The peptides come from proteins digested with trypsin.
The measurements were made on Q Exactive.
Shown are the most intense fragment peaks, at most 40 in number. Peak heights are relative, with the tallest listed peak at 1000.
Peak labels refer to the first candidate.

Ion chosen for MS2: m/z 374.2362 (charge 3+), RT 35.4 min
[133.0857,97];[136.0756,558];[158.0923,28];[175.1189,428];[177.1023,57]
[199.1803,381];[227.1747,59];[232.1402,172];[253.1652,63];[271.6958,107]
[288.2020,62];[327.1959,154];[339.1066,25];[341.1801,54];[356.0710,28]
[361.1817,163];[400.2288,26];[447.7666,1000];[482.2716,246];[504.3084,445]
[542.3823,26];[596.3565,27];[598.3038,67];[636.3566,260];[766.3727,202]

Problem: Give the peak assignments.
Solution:
| m/z | ion |
|---|---|
| 175.1189 | y1 |
| 232.1402 | y2 |
| 400.2288 | y4 |
| 327.1959 | y6++ |
| 447.7666 | y8++ |
| 504.3084 | y9++ |
| 227.1747 | b2 |
| 158.0923 | y1-NH3 |
| 636.3566 | y6-NH3 |
| 199.1803 | a2 |

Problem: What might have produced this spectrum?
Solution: IILQPRPAGR
Conf.: 99%

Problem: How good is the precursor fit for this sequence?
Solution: The deviation from the calculated m/z of 374.2365 is -0.8 ppm.

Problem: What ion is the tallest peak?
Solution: m/z 447.7666 is assigned as y8++, that is, the last 8 residues (LQPRPAGR), charge 2+.

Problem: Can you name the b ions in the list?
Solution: b2.

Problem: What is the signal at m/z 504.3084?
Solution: m/z 504.3084 is identified as y9++, representing the last 9 residues (ILQPRPAGR), charge 2+.